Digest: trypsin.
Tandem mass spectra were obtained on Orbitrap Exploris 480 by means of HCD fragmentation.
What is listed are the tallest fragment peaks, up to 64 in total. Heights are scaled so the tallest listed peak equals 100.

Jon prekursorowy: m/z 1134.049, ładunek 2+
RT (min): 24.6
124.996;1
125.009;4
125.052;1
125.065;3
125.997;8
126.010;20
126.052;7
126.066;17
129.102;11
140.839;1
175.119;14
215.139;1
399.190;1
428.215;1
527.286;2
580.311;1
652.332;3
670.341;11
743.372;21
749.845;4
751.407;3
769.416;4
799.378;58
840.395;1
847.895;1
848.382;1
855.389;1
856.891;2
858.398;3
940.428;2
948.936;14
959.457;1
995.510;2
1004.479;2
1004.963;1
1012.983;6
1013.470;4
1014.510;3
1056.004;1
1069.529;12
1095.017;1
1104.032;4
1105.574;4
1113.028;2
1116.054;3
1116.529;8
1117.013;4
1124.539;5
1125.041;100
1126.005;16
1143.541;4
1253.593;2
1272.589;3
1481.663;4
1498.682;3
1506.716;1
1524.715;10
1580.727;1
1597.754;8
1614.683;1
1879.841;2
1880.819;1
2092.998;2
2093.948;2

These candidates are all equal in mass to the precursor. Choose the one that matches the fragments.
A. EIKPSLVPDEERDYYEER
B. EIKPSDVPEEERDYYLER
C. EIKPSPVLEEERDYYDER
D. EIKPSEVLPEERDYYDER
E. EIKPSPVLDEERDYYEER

Answer B: EIKPSDVPEEERDYYLER. The counts of b and y ions that match are 6 for A, 21 for B, 6 for C, 6 for D and 6 for E.

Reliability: high, 99%
What each peak is:
m/z 175.119: y1
m/z 215.139: a2
m/z 399.190: internal-PSDV
m/z 428.215: internal-KPSD
m/z 580.311: y4
m/z 652.332: b6-H2O
m/z 670.341: b6
m/z 743.372: y5
m/z 749.845: y11²⁺
m/z 751.407: b7-H2O
m/z 769.416: b7
m/z 799.378: y12²⁺
m/z 840.395: y6-H2O
m/z 847.895: y13-H2O²⁺
m/z 848.382: y13-NH3²⁺
m/z 856.891: y13²⁺
m/z 858.398: y6
m/z 940.428: y15-NH3²⁺
m/z 948.936: y15²⁺
m/z 995.510: b9
m/z 1004.479: y16-NH3²⁺
m/z 1012.983: y16²⁺
m/z 1014.510: y7
m/z 1069.529: y17²⁺
m/z 1124.539: b10
m/z 1125.041: parent-H2O²⁺
m/z 1143.541: y8
m/z 1253.593: b11
m/z 1272.589: y9
m/z 1481.663: y11-NH3
m/z 1498.682: y11
m/z 1506.716: b13-H2O
m/z 1524.715: b13
m/z 1580.727: y12-NH3
m/z 1597.754: y12
m/z 1879.841: y15-NH3